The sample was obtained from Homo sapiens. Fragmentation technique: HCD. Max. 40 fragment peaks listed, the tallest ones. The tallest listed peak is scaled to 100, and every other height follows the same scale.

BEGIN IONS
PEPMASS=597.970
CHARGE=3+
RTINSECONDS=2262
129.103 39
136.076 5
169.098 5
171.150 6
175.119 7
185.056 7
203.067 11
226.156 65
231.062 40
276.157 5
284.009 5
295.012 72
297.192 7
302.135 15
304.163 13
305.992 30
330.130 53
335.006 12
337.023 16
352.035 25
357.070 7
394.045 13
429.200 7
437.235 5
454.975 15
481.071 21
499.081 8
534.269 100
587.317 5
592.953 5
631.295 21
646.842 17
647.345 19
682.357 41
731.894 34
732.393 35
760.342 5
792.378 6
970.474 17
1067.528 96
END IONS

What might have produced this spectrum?
DDVVAPKPPIEPEEEK [90%]

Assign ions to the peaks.
129.103 y(1)-H2O; 169.098 int AP; 203.067 a(2); 226.156 int PK; 231.062 b(2); 276.157 y(2); 297.192 int APK; 302.135 a(3); 330.130 b(3); 429.200 b(4); 534.269 y(9)^2; 631.295 y(5); 646.842 y(11)^2; 647.345 y(11)^2 13C; 682.357 y(12)^2; 731.894 y(13)^2; 732.393 y(13)^2 13C; 760.342 y(6); 970.474 y(8); 1067.528 y(9)

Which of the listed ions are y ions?
y2, y5, y6, y8, y9, y11, y12 and y13.